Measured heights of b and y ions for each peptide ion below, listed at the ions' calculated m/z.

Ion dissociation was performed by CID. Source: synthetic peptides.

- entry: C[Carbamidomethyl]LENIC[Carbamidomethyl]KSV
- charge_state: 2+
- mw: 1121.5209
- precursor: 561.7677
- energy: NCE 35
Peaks
205.118 0.15 y2
247.126 0.02 y4^2+
274.122 0.18 b2
333.213 0.22 y3
403.165 0.20 b3
425.210 0.02 y7^2+
459.712 0.12 b7^2+
481.752 0.03 y8^2+
493.244 0.59 y4
503.228 1.00 b8^2+
517.208 0.14 b4
606.328 0.13 y5
630.292 0.41 b5
720.371 0.31 y6
790.322 0.30 b6
849.413 0.54 y7
918.417 0.37 b7
962.498 0.01 y8
1005.449 0.10 b8

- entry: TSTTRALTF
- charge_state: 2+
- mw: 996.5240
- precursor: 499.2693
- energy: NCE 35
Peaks
166.086 0.29 y1
189.087 0.11 b2
267.134 0.72 y2
290.135 0.01 b3
366.206 0.02 b7^2+
380.218 0.05 y3
391.182 0.02 b4
405.229 0.10 y7^2+
416.730 0.32 b8^2+
448.745 0.02 y8^2+
451.255 0.05 y4
547.283 0.13 b5
607.356 0.07 y5
618.321 0.10 b6
708.404 0.12 y6
731.405 1.00 b7
809.452 0.36 y7
832.452 0.56 b8
896.484 0.02 y8

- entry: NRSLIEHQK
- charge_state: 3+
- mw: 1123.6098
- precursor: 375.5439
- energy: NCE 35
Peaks
136.079 0.09 b2^2+
147.113 0.02 y1
206.619 0.03 y3^2+
236.137 0.04 b4^2+
275.171 0.03 y2
292.679 0.04 b5^2+
327.682 0.05 y5^2+
357.201 1.00 b6^2+
358.183 0.67 b3
384.224 0.02 y6^2+
412.230 0.13 y3
425.730 0.11 b7^2+
471.267 0.48 b4
489.759 0.04 b8^2+
505.791 0.06 y8^2+
541.273 0.27 y4
584.352 0.09 b5
654.357 0.03 y5
713.394 0.04 b6
850.453 0.01 b7

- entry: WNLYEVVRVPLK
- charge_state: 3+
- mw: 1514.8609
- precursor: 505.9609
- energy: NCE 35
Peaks
147.113 0.01 y1
179.128 0.01 y3^2+
260.197 0.01 y2
301.130 0.18 b2
306.713 0.06 y5^2+
356.247 0.10 y6^2+
357.250 0.06 y3
405.782 0.35 y7^2+
414.214 0.07 b3
456.318 0.04 y4
470.303 0.33 y8^2+
530.782 0.01 b8^2+
551.835 0.59 y9^2+
577.277 0.01 b4
580.317 0.01 b9^2+
608.377 1.00 y10^2+
612.419 0.03 y5
628.843 0.01 b10^2+
665.398 0.79 y11^2+
685.385 0.20 b11^2+
706.320 0.01 b5
711.488 0.01 y6
805.388 0.01 b6
810.556 0.01 y7
904.456 0.01 b7
939.599 0.01 y8
1060.557 0.01 b8
1102.662 0.01 y9
1159.626 0.01 b9
1256.679 0.01 b10

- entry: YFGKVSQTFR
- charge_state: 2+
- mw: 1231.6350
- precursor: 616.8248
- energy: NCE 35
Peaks
175.119 0.01 y1
298.166 0.01 b5^2+
311.139 0.10 b2
322.187 0.03 y2
341.682 0.01 b6^2+
368.160 0.07 b3
369.201 0.01 y6^2+
405.711 0.01 b7^2+
423.235 0.08 y3
433.248 0.09 y7^2+
456.235 0.01 b8^2+
461.759 0.60 y8^2+
496.255 0.15 b4
535.293 0.35 y9^2+
551.294 0.09 y4
595.324 0.36 b5
638.326 0.92 y5
682.356 0.03 b6
737.394 1.00 y6
810.414 0.03 b7
865.489 0.07 y7
911.462 0.02 b8
922.510 0.52 y8
1058.531 0.03 b9
1069.579 0.01 y9